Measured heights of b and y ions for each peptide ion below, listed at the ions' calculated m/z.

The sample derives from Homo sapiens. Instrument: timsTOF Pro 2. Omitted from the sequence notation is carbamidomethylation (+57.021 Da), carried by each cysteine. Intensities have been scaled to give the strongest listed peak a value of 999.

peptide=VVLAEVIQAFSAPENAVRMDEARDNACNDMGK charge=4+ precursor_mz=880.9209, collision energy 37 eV
* x = 312.228 | ab = 584 | ion = b3
* x = 383.265 | ab = 427 | ion = b4
* x = 512.308 | ab = 999 | ion = b5
* x = 611.376 | ab = 789 | ion = b6
* x = 626.264 | ab = 614 | ion = y11++
* x = 724.460 | ab = 140 | ion = b7
* x = 852.519 | ab = 882 | ion = b8
* x = 909.355 | ab = 543 | ion = y8
* x = 923.556 | ab = 783 | ion = b9
* x = 1070.625 | ab = 450 | ion = b10
* x = 1071.057 | ab = 158 | ion = b20++
* x = 1146.991 | ab = 584 | ion = y20++
* x = 1226.026 | ab = 631 | ion = y22++

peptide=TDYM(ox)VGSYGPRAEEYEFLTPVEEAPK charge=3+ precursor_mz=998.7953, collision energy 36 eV
* x = 444.245 | ab = 353 | ion = y4
* x = 527.181 | ab = 568 | ion = b4
* x = 626.249 | ab = 504 | ion = b5
* x = 769.409 | ab = 527 | ion = y7
* x = 770.303 | ab = 555 | ion = b7
* x = 786.835 | ab = 115 | ion = b14++
* x = 868.367 | ab = 280 | ion = b15++
* x = 870.457 | ab = 316 | ion = y8
* x = 932.888 | ab = 302 | ion = b16++
* x = 933.366 | ab = 463 | ion = b8
* x = 983.541 | ab = 559 | ion = y9
* x = 990.387 | ab = 353 | ion = b9
* x = 1002.999 | ab = 270 | ion = y17++
* x = 1006.423 | ab = 495 | ion = b17++
* x = 1031.510 | ab = 367 | ion = y18++
* x = 1062.965 | ab = 486 | ion = b18++
* x = 1113.042 | ab = 522 | ion = y19++
* x = 1113.488 | ab = 999 | ion = b19++
* x = 1130.609 | ab = 325 | ion = y10
* x = 1156.558 | ab = 403 | ion = y20++
* x = 1185.068 | ab = 192 | ion = y21++
* x = 1234.603 | ab = 495 | ion = y22++
* x = 1259.652 | ab = 500 | ion = y11
* x = 1340.592 | ab = 477 | ion = b23++

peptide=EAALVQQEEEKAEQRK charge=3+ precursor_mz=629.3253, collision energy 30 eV
* x = 272.124 | ab = 177 | ion = b3
* x = 303.214 | ab = 167 | ion = y2
* x = 380.227 | ab = 249 | ion = y6++
* x = 385.208 | ab = 302 | ion = b4
* x = 431.272 | ab = 126 | ion = y3
* x = 444.749 | ab = 209 | ion = y7++
* x = 484.277 | ab = 134 | ion = b5
* x = 560.315 | ab = 180 | ion = y4
* x = 573.791 | ab = 154 | ion = y9++
* x = 628.312 | ab = 262 | ion = b11++
* x = 631.352 | ab = 181 | ion = y5
* x = 637.820 | ab = 177 | ion = y10++
* x = 701.850 | ab = 335 | ion = y11++
* x = 751.384 | ab = 999 | ion = y12++
* x = 759.447 | ab = 177 | ion = y6
* x = 807.926 | ab = 378 | ion = y13++
* x = 843.444 | ab = 168 | ion = y14++
* x = 878.963 | ab = 167 | ion = y15++
* x = 888.490 | ab = 132 | ion = y7
* x = 1017.532 | ab = 106 | ion = y8
* x = 1146.575 | ab = 78 | ion = y9
* x = 1274.634 | ab = 83 | ion = y10

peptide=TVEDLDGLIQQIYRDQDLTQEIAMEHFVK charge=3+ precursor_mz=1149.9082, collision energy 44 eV
* x = 445.193 | ab = 409 | ion = b4
* x = 723.376 | ab = 155 | ion = y12++
* x = 790.392 | ab = 999 | ion = y6
* x = 843.409 | ab = 254 | ion = b8
* x = 861.429 | ab = 342 | ion = y7
* x = 956.494 | ab = 668 | ion = b9
* x = 974.513 | ab = 507 | ion = y8
* x = 1062.015 | ab = 388 | ion = y17++
* x = 1103.555 | ab = 181 | ion = y9
* x = 1173.085 | ab = 368 | ion = b20++
* x = 1231.614 | ab = 243 | ion = y10
* x = 1246.616 | ab = 507 | ion = y20++
* x = 1388.210 | ab = 559 | ion = y23++
* x = 1395.187 | ab = 595 | ion = b24++
* x = 1445.724 | ab = 476 | ion = y24++

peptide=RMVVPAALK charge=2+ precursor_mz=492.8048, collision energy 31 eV
* x = 260.197 | ab = 421 | ion = y2
* x = 331.234 | ab = 507 | ion = y3
* x = 387.217 | ab = 464 | ion = b3
* x = 402.271 | ab = 191 | ion = y4
* x = 486.286 | ab = 862 | ion = b4
* x = 499.324 | ab = 554 | ion = y5
* x = 583.338 | ab = 371 | ion = b5
* x = 654.376 | ab = 999 | ion = b6
* x = 697.461 | ab = 187 | ion = y7
* x = 725.413 | ab = 745 | ion = b7
* x = 828.501 | ab = 230 | ion = y8
* x = 838.497 | ab = 476 | ion = b8